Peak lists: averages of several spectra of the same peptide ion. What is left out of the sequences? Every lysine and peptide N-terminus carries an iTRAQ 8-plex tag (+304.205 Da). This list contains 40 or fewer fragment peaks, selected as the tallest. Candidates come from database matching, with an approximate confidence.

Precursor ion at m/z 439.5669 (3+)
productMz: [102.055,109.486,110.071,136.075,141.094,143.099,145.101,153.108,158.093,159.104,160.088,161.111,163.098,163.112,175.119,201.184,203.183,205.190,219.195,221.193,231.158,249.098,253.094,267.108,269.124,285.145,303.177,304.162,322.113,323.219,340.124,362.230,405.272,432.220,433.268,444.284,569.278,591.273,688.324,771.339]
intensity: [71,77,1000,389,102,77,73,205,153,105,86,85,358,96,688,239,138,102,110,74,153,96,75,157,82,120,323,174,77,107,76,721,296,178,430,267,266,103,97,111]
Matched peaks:
175.12,y1
303.18,y2
432.22,y3
569.28,y4
285.15,y4++
771.34,y6
362.23,b1
433.27,b2
158.09,y1-NH3
405.27,a2
249.10,internal-HE-H2O
253.09,internal-DH
267.11,internal-HE
322.11,internal-SDH-H2O
340.12,internal-SDH
102.06,Imm-E
110.07,Imm-H
Peptide matches:
1. GALSDHEQR (prob. 0.99)
PTMs: only the fixed ones; Matched intensity: 59%; Backbone bonds with an ion: 7 of 8; Protein: ATP synthase subunit alpha, mitochondrial (ATPA, P92549); Location: 121-129; Organism: Arabidopsis thaliana; Order not shown by the fragments: S4-D5

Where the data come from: The sample is from Arabidopsis thaliana. Fragmentation used: HCD.